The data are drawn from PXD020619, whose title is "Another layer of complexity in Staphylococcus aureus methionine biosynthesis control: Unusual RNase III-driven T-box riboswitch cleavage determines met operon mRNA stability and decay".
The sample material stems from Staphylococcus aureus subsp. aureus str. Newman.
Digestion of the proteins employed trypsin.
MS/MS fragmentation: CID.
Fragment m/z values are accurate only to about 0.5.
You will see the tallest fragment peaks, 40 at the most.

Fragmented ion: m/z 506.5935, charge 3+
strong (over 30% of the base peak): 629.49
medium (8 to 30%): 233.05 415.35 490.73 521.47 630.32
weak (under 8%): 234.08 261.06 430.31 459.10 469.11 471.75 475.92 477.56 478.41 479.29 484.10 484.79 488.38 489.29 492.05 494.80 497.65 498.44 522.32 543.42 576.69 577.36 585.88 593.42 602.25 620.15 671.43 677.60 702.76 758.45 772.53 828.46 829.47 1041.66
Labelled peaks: y3 +PWK at 430.31, y4 +L at 543.42, y5 +K at 671.43, y9 at 1041.66, y9++ at 521.47, y10++ +E at 585.88, y11++ +S at 629.49, b2 +(+26)-SF at 261.06, b9++ at 488.38, b4-H2O at 459.10, a2 at 233.05, y7++ or b8-H2O++ at 415.35
ID: (+26)-SFSEPDASKLPWK, probability 0.80; alternatively another sequence or form, probability 0.20